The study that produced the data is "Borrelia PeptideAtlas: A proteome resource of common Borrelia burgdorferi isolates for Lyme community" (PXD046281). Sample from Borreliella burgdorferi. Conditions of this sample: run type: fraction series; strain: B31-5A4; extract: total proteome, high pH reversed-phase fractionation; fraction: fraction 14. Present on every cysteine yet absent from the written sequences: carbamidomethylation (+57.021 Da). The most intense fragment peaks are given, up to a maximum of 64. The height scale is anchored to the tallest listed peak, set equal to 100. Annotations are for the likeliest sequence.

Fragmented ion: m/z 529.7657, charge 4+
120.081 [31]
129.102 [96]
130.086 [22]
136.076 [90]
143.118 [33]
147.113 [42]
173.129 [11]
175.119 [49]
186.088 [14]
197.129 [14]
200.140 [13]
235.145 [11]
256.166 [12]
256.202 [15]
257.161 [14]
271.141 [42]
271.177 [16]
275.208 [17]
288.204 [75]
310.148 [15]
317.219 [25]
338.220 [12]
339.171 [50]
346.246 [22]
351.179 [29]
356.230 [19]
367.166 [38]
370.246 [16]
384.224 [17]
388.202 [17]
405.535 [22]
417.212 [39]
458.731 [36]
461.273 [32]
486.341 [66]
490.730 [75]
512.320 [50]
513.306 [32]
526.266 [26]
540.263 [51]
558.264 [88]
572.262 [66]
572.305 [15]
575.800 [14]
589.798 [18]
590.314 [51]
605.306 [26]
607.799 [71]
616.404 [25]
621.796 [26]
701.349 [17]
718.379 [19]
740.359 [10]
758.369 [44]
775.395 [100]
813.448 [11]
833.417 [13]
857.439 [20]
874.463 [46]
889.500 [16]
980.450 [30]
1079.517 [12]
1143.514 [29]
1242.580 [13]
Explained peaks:
m/z 147.113: y1
m/z 275.208: y2
m/z 346.246: y3
m/z 461.273: y4
m/z 590.314: y5
m/z 775.395: y7
m/z 388.202: y7++
m/z 874.463: y8
m/z 605.306: b5
m/z 833.417: b7
m/z 417.212: b7++
m/z 980.450: b8
m/z 490.730: b8++
m/z 1143.514: b9
m/z 572.262: b9++
m/z 1242.580: b10
m/z 621.796: b10++
m/z 129.102: y1-H2O
m/z 130.086: y1-NH3
m/z 572.305: y5-H2O
m/z 758.369: y7-NH3
m/z 857.439: y8-NH3
m/z 1079.517: b9-CH4SO
m/z 197.129: a2
m/z 186.088: int(GQ)
m/z 200.140: int(AK)
m/z 256.166: int(VVG)
m/z 384.224: int(VVGQ)
m/z 136.076: imm Y
Peptide call: (pyro)-QLKDHLDM(ox)YVVGQEDAKK - 99%
Modified residues: cyclisation to pyroglutamate on the N-terminus and oxidation on M8
Cleavages seen: 11 of 17
Observed mass: 2115.034 Da
Order taken from the database: Q1-H5, L6-D7, G12-Q13